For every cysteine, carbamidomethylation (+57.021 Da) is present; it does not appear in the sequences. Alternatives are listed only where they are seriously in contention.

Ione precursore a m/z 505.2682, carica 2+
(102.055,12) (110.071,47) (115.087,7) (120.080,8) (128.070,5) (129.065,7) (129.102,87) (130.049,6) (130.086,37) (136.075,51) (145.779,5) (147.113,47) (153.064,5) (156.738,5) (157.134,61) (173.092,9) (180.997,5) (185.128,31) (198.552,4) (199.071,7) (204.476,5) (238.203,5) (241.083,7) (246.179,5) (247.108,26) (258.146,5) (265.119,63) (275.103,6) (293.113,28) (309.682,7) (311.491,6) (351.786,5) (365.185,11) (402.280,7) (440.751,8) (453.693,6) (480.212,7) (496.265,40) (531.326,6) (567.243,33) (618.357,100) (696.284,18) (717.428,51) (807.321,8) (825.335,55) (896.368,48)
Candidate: EYVSERVK - 99%
Chemical formula: C44H72N12O15
Bonds covered: 7 of 7
Source protein: Cytochrome P450 2E1 (CYP2E1, P05181)
Taxon: Homo sapiens
Neutral mass: 1008.522 Da
Residues whose order the peaks leave open: none
Fragment matches: {"102.055": "a1", "129.102": "y1-18", "130.086": "y1-17", "136.075": "imm(Y)", "147.113": "y1", "246.179": "y2", "265.119": "a2", "275.103": "b2-18", "293.113": "b2", "309.682": "y5^2+", "402.280": "y3", "440.751": "y7^2+", "496.265": "p-18^2+", "531.326": "y4", "618.357": "y5", "717.428": "y6"}

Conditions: The sample analysed here came from Homo sapiens. The sample: method: Q Exactive, LC-MS/MS. Digestion was done with trypsin. Precursors were fragmented using HCD.